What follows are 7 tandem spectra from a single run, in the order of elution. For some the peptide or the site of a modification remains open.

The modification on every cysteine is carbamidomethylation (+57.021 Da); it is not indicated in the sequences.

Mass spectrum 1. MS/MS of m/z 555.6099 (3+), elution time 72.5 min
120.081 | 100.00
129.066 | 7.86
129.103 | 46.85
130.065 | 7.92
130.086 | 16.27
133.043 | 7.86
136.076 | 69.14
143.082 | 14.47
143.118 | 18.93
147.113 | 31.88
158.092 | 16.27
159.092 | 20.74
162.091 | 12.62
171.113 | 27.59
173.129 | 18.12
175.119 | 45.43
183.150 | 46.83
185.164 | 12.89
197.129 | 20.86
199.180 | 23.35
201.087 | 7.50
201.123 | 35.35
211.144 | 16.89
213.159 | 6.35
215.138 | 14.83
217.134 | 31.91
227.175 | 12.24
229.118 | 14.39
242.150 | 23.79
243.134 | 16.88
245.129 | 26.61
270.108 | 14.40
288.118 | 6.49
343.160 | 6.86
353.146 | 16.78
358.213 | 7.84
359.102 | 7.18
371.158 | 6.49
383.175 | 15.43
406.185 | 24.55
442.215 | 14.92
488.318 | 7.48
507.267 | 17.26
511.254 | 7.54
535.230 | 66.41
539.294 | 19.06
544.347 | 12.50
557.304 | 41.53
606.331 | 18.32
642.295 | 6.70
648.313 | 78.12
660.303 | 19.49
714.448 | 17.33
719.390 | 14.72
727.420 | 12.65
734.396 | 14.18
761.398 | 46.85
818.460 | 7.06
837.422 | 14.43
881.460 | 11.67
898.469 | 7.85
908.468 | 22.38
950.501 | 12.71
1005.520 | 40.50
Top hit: VAAAESMPFLLECAR, 55% / VAAAEAM(+15.99)PFLLECAR, 40%
Precursor neutral mass: 1663.808 Da
Matched peaks, assuming the first:
120.081 | 100.00 imm(F)
129.066 | 7.86 ?
129.103 | 46.85 ?
130.065 | 7.92 ?
130.086 | 16.27 ?
133.043 | 7.86 imm(C(cam))
136.076 | 69.14 ?
143.082 | 14.47 ?
143.118 | 18.93 a2
147.113 | 31.88 ?
158.092 | 16.27 y1-NH3
159.092 | 20.74 ?
162.091 | 12.62 ?
171.113 | 27.59 b2
173.129 | 18.12 ?
175.119 | 45.43 y1
183.150 | 46.83 ?
185.164 | 12.89 ?
197.129 | 20.86 ?
199.180 | 23.35 ?
201.087 | 7.50 ?
201.123 | 35.35 ?
211.144 | 16.89 ?
213.159 | 6.35 ?
215.138 | 14.83 ?
217.134 | 31.91 ?
227.175 | 12.24 ?
229.118 | 14.39 ?
242.150 | 23.79 b3
243.134 | 16.88 ?
245.129 | 26.61 ?
270.108 | 14.40 int. AES-H2O
288.118 | 6.49 int. AES
343.160 | 6.86 int. AAAE
353.146 | 16.78 ?
358.213 | 7.84 int. PFL
359.102 | 7.18 ?
371.158 | 6.49 ?
383.175 | 15.43 ?
406.185 | 24.55 y3
442.215 | 14.92 ?
488.318 | 7.48 ?
507.267 | 17.26 ?
511.254 | 7.54 b6-H2O
535.230 | 66.41 y4
539.294 | 19.06 ?
544.347 | 12.50 ?
557.304 | 41.53 ?
606.331 | 18.32 ?
642.295 | 6.70 b7-H2O
648.313 | 78.12 y5
660.303 | 19.49 b7
714.448 | 17.33 ?
719.390 | 14.72 ?
727.420 | 12.65 ?
734.396 | 14.18 ?
761.398 | 46.85 y6
818.460 | 7.06 ?
837.422 | 14.43 ?
881.460 | 11.67 ?
898.469 | 7.85 ?
908.468 | 22.38 y7
950.501 | 12.71 ?
1005.520 | 40.50 y8

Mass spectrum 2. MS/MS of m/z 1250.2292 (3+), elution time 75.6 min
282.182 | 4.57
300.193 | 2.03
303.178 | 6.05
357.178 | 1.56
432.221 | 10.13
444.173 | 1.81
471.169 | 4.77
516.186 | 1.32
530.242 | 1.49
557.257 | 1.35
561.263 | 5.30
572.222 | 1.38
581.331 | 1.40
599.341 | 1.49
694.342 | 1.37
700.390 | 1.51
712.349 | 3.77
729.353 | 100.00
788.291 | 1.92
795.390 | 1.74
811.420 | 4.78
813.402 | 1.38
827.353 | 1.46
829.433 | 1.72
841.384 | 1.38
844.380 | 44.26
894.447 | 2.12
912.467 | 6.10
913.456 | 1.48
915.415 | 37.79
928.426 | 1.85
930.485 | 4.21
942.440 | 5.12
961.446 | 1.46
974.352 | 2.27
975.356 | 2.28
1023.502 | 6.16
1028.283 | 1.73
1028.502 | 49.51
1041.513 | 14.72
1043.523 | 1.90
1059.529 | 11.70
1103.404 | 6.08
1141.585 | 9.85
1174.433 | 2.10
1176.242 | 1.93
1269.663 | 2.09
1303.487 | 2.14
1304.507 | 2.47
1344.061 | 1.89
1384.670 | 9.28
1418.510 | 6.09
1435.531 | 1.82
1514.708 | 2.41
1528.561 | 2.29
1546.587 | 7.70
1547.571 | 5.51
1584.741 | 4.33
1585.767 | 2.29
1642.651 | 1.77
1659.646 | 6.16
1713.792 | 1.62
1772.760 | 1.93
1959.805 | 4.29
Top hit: VSILGETETEPEEDTSEGEEAEDQILADPAEEQR at M+3, 99%
Matched intensity: 77%
Protein: Immunoglobulin superfamily containing leucine-rich repeat protein 2 (ISLR2, Q6UXK2)
Precursor neutral mass: 3747.666 Da (M+3 peak)
Matched peaks:
282.182 | 4.57 b3-H2O
300.193 | 2.03 b3
303.178 | 6.05 y2
357.178 | 1.56 int. DQI
432.221 | 10.13 y3
444.173 | 1.81 int. AEDQ
471.169 | 4.77 int. PEED
516.186 | 1.32 ?
530.242 | 1.49 ?
557.257 | 1.35 ?
561.263 | 5.30 y4
572.222 | 1.38 int. PEEDT
581.331 | 1.40 b6-H2O
599.341 | 1.49 b6
694.342 | 1.37 ?
700.390 | 1.51 b7
712.349 | 3.77 ?
729.353 | 100.00 y6
788.291 | 1.92 ?
795.390 | 1.74 ?
811.420 | 4.78 b8-H2O
813.402 | 1.38 ?
827.353 | 1.46 y7-NH3
829.433 | 1.72 b8
841.384 | 1.38 ?
844.380 | 44.26 y7
894.447 | 2.12 ?
912.467 | 6.10 b9-H2O
913.456 | 1.48 ?
915.415 | 37.79 y8
928.426 | 1.85 ?
930.485 | 4.21 b9
942.440 | 5.12 ?
961.446 | 1.46 ?
974.352 | 2.27 ?
975.356 | 2.28 ?
1023.502 | 6.16 ?
1028.283 | 1.73 ?
1028.502 | 49.51 y9
1041.513 | 14.72 b10-H2O
1043.523 | 1.90 ?
1059.529 | 11.70 b10
1103.404 | 6.08 ?
1141.585 | 9.85 y10
1174.433 | 2.10 ?
1176.242 | 1.93 ?
1269.663 | 2.09 ?
1303.487 | 2.14 ?
1304.507 | 2.47 ?
1344.061 | 1.89 ?
1384.670 | 9.28 y12
1418.510 | 6.09 ?
1435.531 | 1.82 ?
1514.708 | 2.41 ?
1528.561 | 2.29 ?
1546.587 | 7.70 ?
1547.571 | 5.51 ?
1584.741 | 4.33 y14
1585.767 | 2.29 ?
1642.651 | 1.77 ?
1659.646 | 6.16 ?
1713.792 | 1.62 y15
1772.760 | 1.93 ?
1959.805 | 4.29 ?

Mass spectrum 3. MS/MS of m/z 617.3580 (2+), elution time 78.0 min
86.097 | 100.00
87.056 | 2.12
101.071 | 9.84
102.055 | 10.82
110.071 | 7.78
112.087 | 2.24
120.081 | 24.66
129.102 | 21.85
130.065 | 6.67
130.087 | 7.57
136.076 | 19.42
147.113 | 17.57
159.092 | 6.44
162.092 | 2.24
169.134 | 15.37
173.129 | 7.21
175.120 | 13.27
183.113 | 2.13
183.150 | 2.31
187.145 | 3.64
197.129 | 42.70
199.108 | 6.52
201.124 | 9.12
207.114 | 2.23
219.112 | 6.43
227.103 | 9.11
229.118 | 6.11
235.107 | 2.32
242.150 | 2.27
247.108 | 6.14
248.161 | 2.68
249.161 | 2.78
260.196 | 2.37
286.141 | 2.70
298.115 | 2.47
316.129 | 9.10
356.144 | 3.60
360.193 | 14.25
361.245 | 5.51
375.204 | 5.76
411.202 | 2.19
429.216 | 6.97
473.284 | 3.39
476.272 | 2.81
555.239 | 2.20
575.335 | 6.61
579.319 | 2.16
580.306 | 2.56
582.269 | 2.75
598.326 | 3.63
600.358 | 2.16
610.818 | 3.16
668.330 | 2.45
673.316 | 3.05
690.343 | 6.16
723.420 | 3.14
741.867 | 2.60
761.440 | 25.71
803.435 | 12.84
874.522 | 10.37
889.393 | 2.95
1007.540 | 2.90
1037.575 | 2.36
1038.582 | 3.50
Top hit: (+26.02)-LGYISVVDTLK, 85%
Matched intensity: 57%
Precursor neutral mass: 1232.701 Da
Matched peaks:
86.097 | 100.00 imm(L/I)
87.056 | 2.12 ?
101.071 | 9.84 ?
102.055 | 10.82 ?
110.071 | 7.78 ?
112.087 | 2.24 ?
120.081 | 24.66 ?
129.102 | 21.85 y1-H2O
130.065 | 6.67 ?
130.087 | 7.57 y1-NH3
136.076 | 19.42 imm(Y)
147.113 | 17.57 y1
159.092 | 6.44 ?
162.092 | 2.24 ?
169.134 | 15.37 a2
173.129 | 7.21 int. IS-CO
175.120 | 13.27 ?
183.113 | 2.13 int. IS-H2O
183.150 | 2.31 ?
187.145 | 3.64 ?
197.129 | 42.70 b2
199.108 | 6.52 ?
201.124 | 9.12 int. IS
207.114 | 2.23 ?
219.112 | 6.43 ?
227.103 | 9.11 ?
229.118 | 6.11 ?
235.107 | 2.32 ?
242.150 | 2.27 ?
247.108 | 6.14 ?
248.161 | 2.68 ?
249.161 | 2.78 ?
260.196 | 2.37 y2
286.141 | 2.70 ?
298.115 | 2.47 ?
316.129 | 9.10 ?
356.144 | 3.60 ?
360.193 | 14.25 b3
361.245 | 5.51 y3
375.204 | 5.76 ?
411.202 | 2.19 ?
429.216 | 6.97 ?
473.284 | 3.39 ?
476.272 | 2.81 y4
555.239 | 2.20 ?
575.335 | 6.61 y5
579.319 | 2.16 ?
580.306 | 2.56 ?
582.269 | 2.75 ?
598.326 | 3.63 ?
600.358 | 2.16 ?
610.818 | 3.16 ?
668.330 | 2.45 ?
673.316 | 3.05 ?
690.343 | 6.16 ?
723.420 | 3.14 ?
741.867 | 2.60 ?
761.440 | 25.71 y7
803.435 | 12.84 ?
874.522 | 10.37 y8
889.393 | 2.95 ?
1007.540 | 2.90 ?
1037.575 | 2.36 y9
1038.582 | 3.50 ?

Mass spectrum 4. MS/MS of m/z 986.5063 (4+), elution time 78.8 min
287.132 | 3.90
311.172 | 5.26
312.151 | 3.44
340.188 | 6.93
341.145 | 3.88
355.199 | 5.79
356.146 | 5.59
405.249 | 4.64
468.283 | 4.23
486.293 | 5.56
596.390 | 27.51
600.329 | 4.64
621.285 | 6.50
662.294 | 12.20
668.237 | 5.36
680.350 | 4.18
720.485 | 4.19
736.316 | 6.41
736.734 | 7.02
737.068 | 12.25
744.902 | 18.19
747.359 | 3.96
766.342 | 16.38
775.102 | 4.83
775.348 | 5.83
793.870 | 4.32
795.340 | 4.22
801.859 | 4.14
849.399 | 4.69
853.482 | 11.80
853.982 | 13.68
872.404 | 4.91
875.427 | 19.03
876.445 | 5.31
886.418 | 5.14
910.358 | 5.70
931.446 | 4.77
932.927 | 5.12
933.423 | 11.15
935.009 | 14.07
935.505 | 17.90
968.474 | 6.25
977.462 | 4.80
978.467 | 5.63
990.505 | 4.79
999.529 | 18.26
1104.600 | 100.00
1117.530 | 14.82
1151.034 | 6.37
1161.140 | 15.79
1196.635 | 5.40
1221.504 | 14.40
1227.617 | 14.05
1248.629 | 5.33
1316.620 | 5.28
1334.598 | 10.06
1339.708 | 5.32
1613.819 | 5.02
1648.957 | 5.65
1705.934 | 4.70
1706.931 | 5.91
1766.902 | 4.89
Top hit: IEYCTQDPDVINTALPIEYGPLVEEEEKVPVRPK at M+2, 90%
Matched intensity: 53%
Protein: ALK tyrosine kinase receptor (ALK, Q9UM73)
Precursor neutral mass: 3941.996 Da (M+2 peak)
Matched peaks:
287.132 | 3.90 int. NTA
311.172 | 5.26 ?
312.151 | 3.44 ?
340.188 | 6.93 int. PIE
341.145 | 3.88 int. QDP
355.199 | 5.79 ?
356.146 | 5.59 ?
405.249 | 4.64 ?
468.283 | 4.23 y8-NH3++
486.293 | 5.56 ?
596.390 | 27.51 y5
600.329 | 4.64 ?
621.285 | 6.50 ?
662.294 | 12.20 ?
668.237 | 5.36 ?
680.350 | 4.18 ?
720.485 | 4.19 ?
736.316 | 6.41 ?
736.734 | 7.02 y19+++
737.068 | 12.25 y19+++ 13C
744.902 | 18.19 ?
747.359 | 3.96 ?
766.342 | 16.38 ?
775.102 | 4.83 ?
775.348 | 5.83 ?
793.870 | 4.32 ?
795.340 | 4.22 b6
801.859 | 4.14 ?
849.399 | 4.69 ?
853.482 | 11.80 y15++
853.982 | 13.68 y15++ 13C
872.404 | 4.91 ?
875.427 | 19.03 ?
876.445 | 5.31 ?
886.418 | 5.14 ?
910.358 | 5.70 b7
931.446 | 4.77 ?
932.927 | 5.12 ?
933.423 | 11.15 ?
935.009 | 14.07 y16++
935.505 | 17.90 y16++ 13C
968.474 | 6.25 ?
977.462 | 4.80 ?
978.467 | 5.63 ?
990.505 | 4.79 ?
999.529 | 18.26 y17++
1104.600 | 100.00 y19++
1117.530 | 14.82 ?
1151.034 | 6.37 ?
1161.140 | 15.79 y20++
1196.635 | 5.40 ?
1221.504 | 14.40 b10
1227.617 | 14.05 ?
1248.629 | 5.33 ?
1316.620 | 5.28 ?
1334.598 | 10.06 b11
1339.708 | 5.32 y11
1613.819 | 5.02 ?
1648.957 | 5.65 y14
1705.934 | 4.70 y15
1706.931 | 5.91 y15 13C
1766.902 | 4.89 ?

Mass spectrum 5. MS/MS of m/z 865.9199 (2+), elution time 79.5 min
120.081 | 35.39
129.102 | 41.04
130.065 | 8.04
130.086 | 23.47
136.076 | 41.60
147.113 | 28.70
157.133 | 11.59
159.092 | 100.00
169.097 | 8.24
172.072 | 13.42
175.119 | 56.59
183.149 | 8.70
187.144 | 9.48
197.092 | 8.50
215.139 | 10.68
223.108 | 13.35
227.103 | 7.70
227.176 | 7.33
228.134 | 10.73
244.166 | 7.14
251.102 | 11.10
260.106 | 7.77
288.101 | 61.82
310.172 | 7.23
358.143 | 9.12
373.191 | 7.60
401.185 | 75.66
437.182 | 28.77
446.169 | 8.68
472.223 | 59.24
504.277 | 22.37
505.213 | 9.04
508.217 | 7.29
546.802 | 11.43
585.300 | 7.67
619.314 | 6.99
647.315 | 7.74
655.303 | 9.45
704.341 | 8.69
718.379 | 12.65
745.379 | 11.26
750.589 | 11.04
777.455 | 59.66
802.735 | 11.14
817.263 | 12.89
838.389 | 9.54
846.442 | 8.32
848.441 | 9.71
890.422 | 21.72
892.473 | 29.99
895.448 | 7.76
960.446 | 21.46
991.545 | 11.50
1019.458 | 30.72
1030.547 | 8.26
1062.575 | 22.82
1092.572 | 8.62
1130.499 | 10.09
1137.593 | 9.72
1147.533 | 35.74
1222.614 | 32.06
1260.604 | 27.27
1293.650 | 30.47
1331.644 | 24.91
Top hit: SYWACAVDPASYLVK at M+1, 99%
Matched intensity: 38%
Precursor neutral mass: 1729.825 Da (M+1 peak)
Matched peaks:
120.081 | 35.39 ?
129.102 | 41.04 y1-H2O
130.065 | 8.04 ?
130.086 | 23.47 y1-NH3
136.076 | 41.60 imm(Y)
147.113 | 28.70 y1
157.133 | 11.59 ?
159.092 | 100.00 imm(W)
169.097 | 8.24 ?
172.072 | 13.42 ?
175.119 | 56.59 ?
183.149 | 8.70 ?
187.144 | 9.48 ?
197.092 | 8.50 ?
215.139 | 10.68 ?
223.108 | 13.35 a2
227.103 | 7.70 ?
227.176 | 7.33 ?
228.134 | 10.73 ?
244.166 | 7.14 ?
251.102 | 11.10 b2
260.106 | 7.77 ?
288.101 | 61.82 ?
310.172 | 7.23 ?
358.143 | 9.12 ?
373.191 | 7.60 ?
401.185 | 75.66 ?
437.182 | 28.77 b3
446.169 | 8.68 int. CAVD
472.223 | 59.24 ?
504.277 | 22.37 ?
505.213 | 9.04 ?
508.217 | 7.29 b4
546.802 | 11.43 ?
585.300 | 7.67 ?
619.314 | 6.99 ?
647.315 | 7.74 ?
655.303 | 9.45 ?
704.341 | 8.69 ?
718.379 | 12.65 ?
745.379 | 11.26 ?
750.589 | 11.04 ?
777.455 | 59.66 y7
802.735 | 11.14 ?
817.263 | 12.89 ?
838.389 | 9.54 ?
846.442 | 8.32 ?
848.441 | 9.71 ?
890.422 | 21.72 ?
892.473 | 29.99 y8
895.448 | 7.76 ?
960.446 | 21.46 ?
991.545 | 11.50 y9
1019.458 | 30.72 ?
1030.547 | 8.26 ?
1062.575 | 22.82 y10
1092.572 | 8.62 ?
1130.499 | 10.09 ?
1137.593 | 9.72 ?
1147.533 | 35.74 ?
1222.614 | 32.06 y11
1260.604 | 27.27 ?
1293.650 | 30.47 y12
1331.644 | 24.91 ?

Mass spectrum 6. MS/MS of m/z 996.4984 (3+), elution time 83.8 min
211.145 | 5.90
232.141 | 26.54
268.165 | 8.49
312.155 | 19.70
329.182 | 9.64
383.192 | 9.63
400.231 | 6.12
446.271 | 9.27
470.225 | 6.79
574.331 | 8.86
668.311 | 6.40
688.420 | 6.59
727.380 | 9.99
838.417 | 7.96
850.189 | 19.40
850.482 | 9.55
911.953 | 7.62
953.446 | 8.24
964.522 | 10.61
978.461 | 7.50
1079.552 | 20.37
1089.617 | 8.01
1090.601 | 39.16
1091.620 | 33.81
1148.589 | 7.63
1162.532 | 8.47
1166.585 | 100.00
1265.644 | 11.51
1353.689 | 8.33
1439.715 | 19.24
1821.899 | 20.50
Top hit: TVQPVAMGPDGLPVDASSVSN(+0.98)NYIQTLGR, 80% / TVQPVAMGPDGLPVDASSVSNN(+0.98)YIQTLGR, 5%
Protein: Catenin delta-1 (CTNND1, O60716)
Precursor neutral mass: 2986.473 Da
Matched peaks, assuming the first:
211.145 | 5.90 int. LP
232.141 | 26.54 y2
268.165 | 8.49 int. PVA
312.155 | 19.70 b3-NH3
329.182 | 9.64 b3
383.192 | 9.63 int. PDGL
400.231 | 6.12 ?
446.271 | 9.27 y4
470.225 | 6.79 int. PVDAS
574.331 | 8.86 y5
668.311 | 6.40 ?
688.420 | 6.59 ?
727.380 | 9.99 b7
838.417 | 7.96 ?
850.189 | 19.40 ?
850.482 | 9.55 y7
911.953 | 7.62 ?
953.446 | 8.24 ?
964.522 | 10.61 y8
978.461 | 7.50 b10-H2O
1079.552 | 20.37 y9
1089.617 | 8.01 ?
1090.601 | 39.16 ?
1091.620 | 33.81 ?
1148.589 | 7.63 b12-H2O
1162.532 | 8.47 ?
1166.585 | 100.00 b12
1265.644 | 11.51 y11
1353.689 | 8.33 ?
1439.715 | 19.24 y13
1821.899 | 20.50 b19

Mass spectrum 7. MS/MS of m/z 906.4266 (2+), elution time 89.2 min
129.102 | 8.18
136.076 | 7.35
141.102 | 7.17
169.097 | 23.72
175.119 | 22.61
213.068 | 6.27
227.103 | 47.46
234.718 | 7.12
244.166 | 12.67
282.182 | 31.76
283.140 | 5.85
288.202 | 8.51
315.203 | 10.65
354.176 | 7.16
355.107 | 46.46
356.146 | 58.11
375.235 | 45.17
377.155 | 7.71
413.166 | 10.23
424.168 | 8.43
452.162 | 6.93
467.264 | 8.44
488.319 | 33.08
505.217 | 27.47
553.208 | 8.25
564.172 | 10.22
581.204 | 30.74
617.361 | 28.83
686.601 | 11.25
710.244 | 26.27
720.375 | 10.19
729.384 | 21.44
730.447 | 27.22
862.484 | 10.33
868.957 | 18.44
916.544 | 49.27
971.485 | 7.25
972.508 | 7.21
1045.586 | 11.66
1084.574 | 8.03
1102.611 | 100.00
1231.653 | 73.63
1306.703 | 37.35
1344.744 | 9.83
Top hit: CPN(-17.03)PEEGESVLELSLR, 75%
Precursor neutral mass: 1810.839 Da
Matched peaks:
129.102 | 8.18 ?
136.076 | 7.35 ?
141.102 | 7.17 ?
169.097 | 23.72 ?
175.119 | 22.61 y1
213.068 | 6.27 ?
227.103 | 47.46 int. PE
234.718 | 7.12 ?
244.166 | 12.67 ?
282.182 | 31.76 ?
283.140 | 5.85 ?
288.202 | 8.51 y2
315.203 | 10.65 ?
354.176 | 7.16 ?
355.107 | 46.46 b3
356.146 | 58.11 int. PEE
375.235 | 45.17 y3
377.155 | 7.71 ?
413.166 | 10.23 int. PEEG
424.168 | 8.43 a4
452.162 | 6.93 b4
467.264 | 8.44 ?
488.319 | 33.08 y4
505.217 | 27.47 ?
553.208 | 8.25 a5
564.172 | 10.22 b5-NH3
581.204 | 30.74 b5
617.361 | 28.83 y5
686.601 | 11.25 ?
710.244 | 26.27 b6
720.375 | 10.19 y13-H2O++
729.384 | 21.44 y13++
730.447 | 27.22 y6
862.484 | 10.33 ?
868.957 | 18.44 ?
916.544 | 49.27 y8
971.485 | 7.25 ?
972.508 | 7.21 ?
1045.586 | 11.66 y9
1084.574 | 8.03 ?
1102.611 | 100.00 y10
1231.653 | 73.63 y11
1306.703 | 37.35 ?
1344.744 | 9.83 ?

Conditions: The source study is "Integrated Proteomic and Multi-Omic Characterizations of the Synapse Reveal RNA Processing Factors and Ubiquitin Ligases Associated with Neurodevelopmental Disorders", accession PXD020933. Organisms in this study: Homo sapiens and Mus musculus. Sample conditions: strain: hiPSC-derived induced neurons; material: induced neurons; time: 3 weeks; extract: postsynaptic density fraction. Enzyme: trypsin. The fragmentation method was HCD, and the measurements were made on Q Exactive.